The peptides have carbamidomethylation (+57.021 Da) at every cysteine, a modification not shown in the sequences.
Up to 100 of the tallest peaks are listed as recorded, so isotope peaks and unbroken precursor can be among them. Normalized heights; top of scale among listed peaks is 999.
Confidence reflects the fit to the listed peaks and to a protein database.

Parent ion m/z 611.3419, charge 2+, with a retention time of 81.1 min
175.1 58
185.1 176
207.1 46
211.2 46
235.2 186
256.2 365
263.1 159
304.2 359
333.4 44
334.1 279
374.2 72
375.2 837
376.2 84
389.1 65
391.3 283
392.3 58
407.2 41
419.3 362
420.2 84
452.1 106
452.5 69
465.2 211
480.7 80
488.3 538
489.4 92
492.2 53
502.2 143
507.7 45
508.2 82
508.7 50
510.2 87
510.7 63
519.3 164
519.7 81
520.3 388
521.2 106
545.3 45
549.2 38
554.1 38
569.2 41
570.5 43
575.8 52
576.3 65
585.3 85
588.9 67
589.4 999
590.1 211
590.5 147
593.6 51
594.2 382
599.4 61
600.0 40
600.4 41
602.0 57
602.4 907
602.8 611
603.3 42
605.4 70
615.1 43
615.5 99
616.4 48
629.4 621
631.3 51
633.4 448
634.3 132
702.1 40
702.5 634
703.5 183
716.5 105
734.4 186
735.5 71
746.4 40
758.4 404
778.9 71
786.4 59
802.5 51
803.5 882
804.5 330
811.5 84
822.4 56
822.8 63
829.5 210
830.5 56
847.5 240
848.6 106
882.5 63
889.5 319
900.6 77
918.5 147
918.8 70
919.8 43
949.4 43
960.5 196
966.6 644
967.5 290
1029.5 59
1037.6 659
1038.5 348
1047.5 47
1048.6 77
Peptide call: ALAYTITLAER [high, 99%]
PTMs: none | Mass error: -5.9 ppm | Backbone bonds with an ion: 9 of 10 | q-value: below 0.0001 | Protein's organism: Prymnesium parvum | Measured neutral mass: 1220.669 Da | Order taken from the database: A1-L2
Peak labels: 175.1 -> y1 | 304.2 -> y2 | 375.2 -> y3 | 488.3 -> y4 | 589.4 -> y5 | 702.5 -> y6 | 803.5 -> y7 | 966.6 -> y8 | 1037.6 -> y9 | 519.3 -> y9++ | 185.1 -> b2 | 256.2 -> b3 | 419.3 -> b4 | 520.3 -> b5 | 633.4 -> b6 | 734.4 -> b7 | 847.5 -> b8 | 918.5 -> b9 | 1047.5 -> b10 | 786.4 -> y7-NH3 | 716.5 -> b7-H2O | 829.5 -> b8-H2O | 900.6 -> b9-H2O | 1029.5 -> b10-H2O | 391.3 -> a4 | 605.4 -> a6 | 602.4 -> parent-H2O++ | 376.2 -> y3 M+1 | 420.2 -> b4 M+1 | 489.4 -> y4 M+1 | 521.2 -> b5 M+1 | 634.3 -> b6 M+1 | 703.5 -> y6 M+1 | 735.5 -> b7 M+1 | 804.5 -> y7 M+1 | 830.5 -> b8-H2O M+1 | 848.6 -> b8 M+1 | 967.5 -> y8 M+1 | 1038.5 -> y9 M+1

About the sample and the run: Sample origin: Prymnesium parvum. Conditions of this sample: strain: 12B1; material: lyophilized cell pellet; extract: tryptic peptides (urea/SDS lysate). The protease here was trypsin. For these measurements the instrument was Orbitrap Fusion and fragmentation was done by CID. Fragment m/z values are accurate only to about 0.5.